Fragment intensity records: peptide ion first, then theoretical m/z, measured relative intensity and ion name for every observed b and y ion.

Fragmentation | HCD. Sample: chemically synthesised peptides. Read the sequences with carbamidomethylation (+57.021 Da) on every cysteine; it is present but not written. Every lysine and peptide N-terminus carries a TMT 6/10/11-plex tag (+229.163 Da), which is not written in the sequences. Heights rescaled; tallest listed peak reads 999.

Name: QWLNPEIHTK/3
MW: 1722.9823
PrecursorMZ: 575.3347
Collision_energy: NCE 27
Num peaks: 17
307.695 849 y3++
358.229 90 b1
364.237 360 y4++
376.276 420 y1
477.323 739 y2
534.306 80 y7++
544.308 170 b2
614.382 999 y3
624.340 380 b8++
657.392 240 b3
674.864 160 b9++
683.888 60 y9++
727.466 250 y4
771.435 959 b4
953.562 60 y6
997.530 589 b6
1110.615 320 b7

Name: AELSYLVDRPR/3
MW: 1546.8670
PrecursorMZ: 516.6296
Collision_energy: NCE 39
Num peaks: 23
175.119 320 y1
214.640 999 y3++
272.172 350 y2
301.207 100 b1
321.688 80 y5++
378.230 100 y6++
428.273 240 y3
430.250 400 b2
459.761 50 y7++
503.277 60 y8++
543.334 300 b3
559.819 90 y9++
624.341 80 y10++
630.366 599 b4
638.859 50 b9++
642.368 130 y5
687.385 70 b10++
755.452 50 y6
793.429 250 b5
906.513 80 b6
918.516 20 y7
1005.548 40 y8
1120.609 70 b8

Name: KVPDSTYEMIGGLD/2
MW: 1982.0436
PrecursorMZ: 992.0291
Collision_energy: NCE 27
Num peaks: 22
247.129 20 y2
304.150 10 y3
361.172 30 y4
474.256 50 y5
587.428 60 b1
605.296 30 y6
625.363 70 b7++
686.497 100 b2
689.885 539 b8++
734.339 10 y7
755.405 999 b9++
811.947 679 b10++
840.458 370 b11++
868.968 579 b12++
898.576 70 b4
925.510 280 b13++
1086.656 20 b6
1249.719 20 b7
1297.562 20 y12
1378.762 40 b8
1509.802 40 b9
1622.886 10 b10

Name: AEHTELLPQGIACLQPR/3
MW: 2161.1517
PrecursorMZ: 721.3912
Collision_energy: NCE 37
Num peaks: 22
175.119 112 y1
272.172 275 y2
284.158 774 b3++
301.207 200 b1
334.682 749 b4++
399.203 912 b5++
430.250 999 b2
455.745 200 b6++
513.314 100 y4
567.309 599 b3
570.303 12 y10++
668.357 212 b4
673.345 150 y5
744.382 362 y6
797.399 624 b5
857.466 100 y7
910.483 250 b6
914.488 475 y8
1023.567 62 b7
1042.546 187 y9
1139.599 637 y10
1252.683 25 y11

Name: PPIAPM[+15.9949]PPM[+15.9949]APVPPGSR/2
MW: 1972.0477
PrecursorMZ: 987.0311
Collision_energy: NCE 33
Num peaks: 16
175.119 118 y1
327.223 78 b1
416.225 39 y4
424.276 20 b2
513.278 431 y5
537.360 411 b3
561.292 39 y11++
608.397 999 b4
705.450 20 b5
709.399 118 y7
780.436 59 y8
852.485 137 b6
1121.577 78 y11
1365.665 78 y13
1460.784 20 b12
1646.839 20 y16